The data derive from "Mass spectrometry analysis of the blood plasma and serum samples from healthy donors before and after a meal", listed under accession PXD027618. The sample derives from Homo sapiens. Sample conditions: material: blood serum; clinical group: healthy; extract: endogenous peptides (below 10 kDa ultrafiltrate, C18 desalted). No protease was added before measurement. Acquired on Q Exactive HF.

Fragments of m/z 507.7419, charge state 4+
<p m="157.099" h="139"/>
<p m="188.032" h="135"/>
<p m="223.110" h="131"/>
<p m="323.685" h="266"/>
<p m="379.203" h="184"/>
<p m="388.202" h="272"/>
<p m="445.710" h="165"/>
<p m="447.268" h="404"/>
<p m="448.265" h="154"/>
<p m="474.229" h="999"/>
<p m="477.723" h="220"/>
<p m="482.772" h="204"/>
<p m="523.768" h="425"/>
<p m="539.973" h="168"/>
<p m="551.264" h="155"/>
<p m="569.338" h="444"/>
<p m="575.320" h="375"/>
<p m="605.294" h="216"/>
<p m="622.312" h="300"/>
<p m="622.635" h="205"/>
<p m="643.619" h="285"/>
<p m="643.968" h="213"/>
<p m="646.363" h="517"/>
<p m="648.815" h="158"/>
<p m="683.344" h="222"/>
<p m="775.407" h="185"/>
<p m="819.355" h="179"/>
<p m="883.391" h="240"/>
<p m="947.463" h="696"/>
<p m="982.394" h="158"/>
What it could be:
1. VGM[+15.9949]GQKDSYVGDEAQSKRG | 99%
Chemical formula: C82H134N26O32S
Error: +0.3 ppm
Bonds covered: 11 of 18
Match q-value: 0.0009
Residues whose order the peaks leave open: M3-D7, S16-G19
Ions assigned:
474.229: y9^2
947.463: y9
646.363: y6
523.768: y10^2
447.268: y4
575.320: y5
643.619: y18^3
388.202: y7^2
323.685: y6^2
605.294: y11^2
775.407: y7
379.203: y7-H2O^2
819.355: b8
445.710: y8^2
982.394: b9
648.815: y12^2
448.265: y4 iso1
157.099: b2